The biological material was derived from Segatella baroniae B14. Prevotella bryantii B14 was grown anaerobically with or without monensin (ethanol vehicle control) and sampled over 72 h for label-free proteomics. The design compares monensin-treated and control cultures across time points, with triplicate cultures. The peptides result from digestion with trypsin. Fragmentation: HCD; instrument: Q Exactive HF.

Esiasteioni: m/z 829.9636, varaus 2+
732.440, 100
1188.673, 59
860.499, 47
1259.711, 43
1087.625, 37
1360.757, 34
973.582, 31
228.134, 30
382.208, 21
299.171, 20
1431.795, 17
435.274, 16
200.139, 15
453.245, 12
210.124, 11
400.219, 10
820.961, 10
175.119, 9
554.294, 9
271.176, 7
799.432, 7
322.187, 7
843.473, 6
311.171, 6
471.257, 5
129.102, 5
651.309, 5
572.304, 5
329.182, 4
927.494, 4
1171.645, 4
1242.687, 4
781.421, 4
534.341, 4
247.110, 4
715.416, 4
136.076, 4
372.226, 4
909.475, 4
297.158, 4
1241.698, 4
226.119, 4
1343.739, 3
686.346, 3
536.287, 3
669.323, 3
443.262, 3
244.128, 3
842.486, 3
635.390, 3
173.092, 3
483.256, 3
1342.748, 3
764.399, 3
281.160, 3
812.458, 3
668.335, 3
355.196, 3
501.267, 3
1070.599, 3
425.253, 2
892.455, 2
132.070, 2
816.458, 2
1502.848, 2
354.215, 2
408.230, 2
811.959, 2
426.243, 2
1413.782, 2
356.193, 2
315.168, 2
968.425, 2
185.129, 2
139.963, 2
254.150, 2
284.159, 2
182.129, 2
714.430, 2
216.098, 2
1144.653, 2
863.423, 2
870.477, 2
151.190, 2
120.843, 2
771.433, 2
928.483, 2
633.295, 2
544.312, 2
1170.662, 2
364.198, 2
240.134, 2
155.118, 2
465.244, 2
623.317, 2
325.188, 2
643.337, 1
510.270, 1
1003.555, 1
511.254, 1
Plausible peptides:
1. K[Formyl]AATATNLQPTVLFR: 85%
2. [Formyl]-KAATATNLQPTVLFR: 5%
Positional isomers that this scan does not fully resolve.
Modifications: formylation on K1; Monoisotopic mass: 1657.9152 Da; Cleavages seen: 13 of 14; Neutral mass: 1657.913 Da; Stretches of unproven order: K1-A2
Ions assigned (top candidate): 732.44 = y6, 1188.67 = y10, 860.50 = y7, 1259.71 = y11, 1087.63 = y9, 1360.76 = y12, 973.58 = y8, 228.13 = b2, 382.21 = b4-18, 299.17 = b3, 1431.80 = y13, 435.27 = y3, 200.14 = a2, 453.25 = b5-18, 210.12 = b2-18, 400.22 = b4, 820.96 = precursor-18^2, 175.12 = y1, 554.29 = b6-18, 271.18 = a3, 799.43 = b8, 322.19 = y2, 843.47 = y7-17, 311.17 = int TNL-18, 471.26 = b5, 129.10 = a1, 572.30 = b6, 329.18 = int TNL, 927.49 = b9, 1171.65 = y10-17, 1242.69 = y11-17, 781.42 = b8-18, 534.34 = y4, 715.42 = y6-17, 372.23 = a4, 909.48 = b9-18, 1241.70 = y11-18, 226.12 = int QP, 1343.74 = y12-17, 686.35 = b7, 669.32 = b7-17, 443.26 = a5, 244.13 = int AAT, 842.49 = y7-18, 635.39 = y5, 173.09 = int AT, 1342.75 = y12-18, 281.16 = b3-18, 668.34 = b7-18, 1070.60 = y9-17, 1413.78 = y13-18, 356.19 = int NLQ, 315.17 = int AATA, 714.43 = y6-18, 216.10 = int TN, 771.43 = a8, 544.31 = y9^2, 1170.66 = y10-18